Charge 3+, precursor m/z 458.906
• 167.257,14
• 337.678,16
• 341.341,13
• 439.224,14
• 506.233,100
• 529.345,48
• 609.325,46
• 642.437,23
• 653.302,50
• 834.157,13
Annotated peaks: 439.224 -> y3; 506.233 -> b4; 609.325 -> y5; 653.302 -> b5
Call: RFSDFLGLYEK
Posterior probability: 90%
Alternative assignments: none in contention
PTMs: none | Monoisotopic mass: 1373.6980 Da | Matched intensity: 62% | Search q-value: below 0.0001 | Source protein: Sorting nexin-1 (Snx1, Q9WV80) | Residues: 186-196 | Protein's organism: Mus musculus | Neutral mass: 1373.696 Da | Residues the ladder does not order: R1-D4, G7-L8, Y9-K11

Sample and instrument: The sample was obtained from Mus musculus. The protease used was trypsin. Instrument = Orbitrap Exploris 480; fragmentation = HCD.